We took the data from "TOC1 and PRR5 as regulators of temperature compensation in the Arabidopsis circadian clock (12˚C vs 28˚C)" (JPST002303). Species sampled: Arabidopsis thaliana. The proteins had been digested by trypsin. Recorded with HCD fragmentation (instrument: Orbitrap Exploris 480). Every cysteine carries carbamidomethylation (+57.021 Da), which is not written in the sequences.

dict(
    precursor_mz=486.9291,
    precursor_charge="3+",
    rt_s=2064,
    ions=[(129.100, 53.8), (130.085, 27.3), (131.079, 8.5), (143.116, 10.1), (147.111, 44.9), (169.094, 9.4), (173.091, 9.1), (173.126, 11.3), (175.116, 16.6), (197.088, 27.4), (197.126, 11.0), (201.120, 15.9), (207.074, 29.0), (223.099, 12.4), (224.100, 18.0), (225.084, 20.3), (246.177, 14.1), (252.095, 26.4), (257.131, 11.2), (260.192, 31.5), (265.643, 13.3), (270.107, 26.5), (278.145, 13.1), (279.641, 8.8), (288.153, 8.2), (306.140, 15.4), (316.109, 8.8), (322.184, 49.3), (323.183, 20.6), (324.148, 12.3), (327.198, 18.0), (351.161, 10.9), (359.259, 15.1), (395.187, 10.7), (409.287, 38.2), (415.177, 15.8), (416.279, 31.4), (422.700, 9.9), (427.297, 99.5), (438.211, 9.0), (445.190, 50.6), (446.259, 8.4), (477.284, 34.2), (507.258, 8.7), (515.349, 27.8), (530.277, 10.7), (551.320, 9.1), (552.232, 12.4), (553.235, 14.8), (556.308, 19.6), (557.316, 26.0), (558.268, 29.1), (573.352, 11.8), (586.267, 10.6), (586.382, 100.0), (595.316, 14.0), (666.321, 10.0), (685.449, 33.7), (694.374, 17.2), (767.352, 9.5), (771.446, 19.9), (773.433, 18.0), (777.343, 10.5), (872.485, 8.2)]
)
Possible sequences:
* CRQLQAEDVIVK, probability 0.90
Modifications: only the fixed ones
Chemical formula: C61H107N19O20S
Theoretical neutral mass: 1457.7660 Da
Mass error: -0.4 ppm
Explained intensity: 22%
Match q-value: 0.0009
Order taken from the database: C1-Q3, A6-E7, D8-V9
Interpreted peaks:
y1	147.111
y2	246.177
y3	359.259
y5	573.352
y7	773.433
b3	445.190
b3++	223.099
b4	558.268
b4++	279.641
y1-H2O	129.100
y1-NH3	130.085
a4	530.277